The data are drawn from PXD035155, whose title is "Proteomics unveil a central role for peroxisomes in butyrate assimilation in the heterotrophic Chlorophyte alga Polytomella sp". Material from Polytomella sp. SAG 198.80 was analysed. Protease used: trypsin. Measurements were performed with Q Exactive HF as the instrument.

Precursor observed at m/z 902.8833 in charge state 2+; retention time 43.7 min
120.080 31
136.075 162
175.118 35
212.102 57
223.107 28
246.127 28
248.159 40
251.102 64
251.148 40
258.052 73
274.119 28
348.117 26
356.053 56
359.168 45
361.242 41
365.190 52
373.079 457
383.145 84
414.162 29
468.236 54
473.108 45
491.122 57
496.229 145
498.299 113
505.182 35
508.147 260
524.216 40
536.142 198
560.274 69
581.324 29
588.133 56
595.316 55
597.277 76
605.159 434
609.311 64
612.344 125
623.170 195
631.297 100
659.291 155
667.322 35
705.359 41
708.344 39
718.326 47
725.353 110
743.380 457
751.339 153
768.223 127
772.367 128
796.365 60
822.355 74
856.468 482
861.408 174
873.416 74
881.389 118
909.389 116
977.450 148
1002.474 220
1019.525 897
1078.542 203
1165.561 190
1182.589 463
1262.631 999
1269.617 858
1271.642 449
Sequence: C[Carbamidomethyl]N[Ammonia-loss]DYSYYIMNHLTK - 75%; else something else - 25%
Matched peaks: Imm-Y at 136.075; int YS-CO at 223.107; y2 at 248.159; int YS at 251.102; int HL at 251.148; b2 at 258.052; b3-NH3 at 356.053; y3 at 361.242; int NHL at 365.190; b3 at 373.079; int MNH at 383.145; int YSY at 414.162; int IMNH at 496.229; y4 at 498.299; a4 at 508.147; b4 at 536.142; y5-NH3 at 595.316; b5-H2O at 605.159; y5 at 612.344; b5 at 623.170; y6 at 743.380; b6-H2O at 768.223; y7 at 856.468; y8 at 1019.525; y9-NH3 at 1165.561; y9 at 1182.589; y10 at 1269.617